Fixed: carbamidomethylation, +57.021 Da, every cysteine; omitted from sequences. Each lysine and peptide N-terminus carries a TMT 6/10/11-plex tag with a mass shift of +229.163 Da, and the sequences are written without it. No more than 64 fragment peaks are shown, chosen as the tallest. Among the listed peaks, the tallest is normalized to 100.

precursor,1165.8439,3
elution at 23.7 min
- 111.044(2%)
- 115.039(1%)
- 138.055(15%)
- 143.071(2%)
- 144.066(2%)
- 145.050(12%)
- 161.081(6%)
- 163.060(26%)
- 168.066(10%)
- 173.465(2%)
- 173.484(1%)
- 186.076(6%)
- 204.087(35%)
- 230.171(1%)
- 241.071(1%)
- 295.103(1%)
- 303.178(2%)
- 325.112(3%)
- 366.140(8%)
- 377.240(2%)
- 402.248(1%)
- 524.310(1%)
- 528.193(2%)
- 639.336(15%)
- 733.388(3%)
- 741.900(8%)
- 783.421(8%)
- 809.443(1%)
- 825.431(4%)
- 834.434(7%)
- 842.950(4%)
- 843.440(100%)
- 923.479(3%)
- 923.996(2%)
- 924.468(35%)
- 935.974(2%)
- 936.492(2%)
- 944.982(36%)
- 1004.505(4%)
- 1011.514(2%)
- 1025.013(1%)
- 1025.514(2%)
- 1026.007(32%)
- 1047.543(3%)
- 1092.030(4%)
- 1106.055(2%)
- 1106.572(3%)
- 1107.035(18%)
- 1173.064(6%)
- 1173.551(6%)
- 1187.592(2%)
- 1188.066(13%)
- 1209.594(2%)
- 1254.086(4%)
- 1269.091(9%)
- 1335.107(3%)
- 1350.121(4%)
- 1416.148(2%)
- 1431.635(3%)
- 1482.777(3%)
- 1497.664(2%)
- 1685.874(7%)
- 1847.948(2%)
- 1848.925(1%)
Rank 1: FFDGLNASVAGR plus an N-glycan near 2013 Da; its composition is open, highly likely
Observed mass: 3494.510 Da
Interpreted peaks: 138.055: oxonium HexNAc fragment | 144.066: oxonium HexNAc fragment | 168.066: oxonium HexNAc-2H2O | 186.076: oxonium HexNAc-H2O | 204.087: oxonium HexNAc | 230.171: intact tag | 303.178: y3+ | 366.140: oxonium HexHexNAc | 377.240: b1+ | 402.248: y4+ | 524.310: b2+ | 528.193: oxonium Hex2HexNAc | 639.336: b3+ | 741.900: Y0++ | 809.443: b5+ | 843.440: Y1++ | 923.479: b6+ | 944.982: Y2++ | 1026.007: Y3++ | 1106.572: y11+ | 1107.035: Y4++ | 1188.066: Y5++ | 1685.874: Y1+

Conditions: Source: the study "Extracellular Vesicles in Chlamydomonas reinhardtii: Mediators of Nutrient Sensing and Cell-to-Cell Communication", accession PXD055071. Sample organism: Chlamydomonas reinhardtii. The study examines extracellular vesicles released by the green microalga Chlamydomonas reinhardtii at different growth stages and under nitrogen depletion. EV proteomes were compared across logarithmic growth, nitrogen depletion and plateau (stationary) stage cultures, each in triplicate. Protease for the digest: trypsin. The spectra come from Orbitrap Fusion, and fragmentation was by HCD.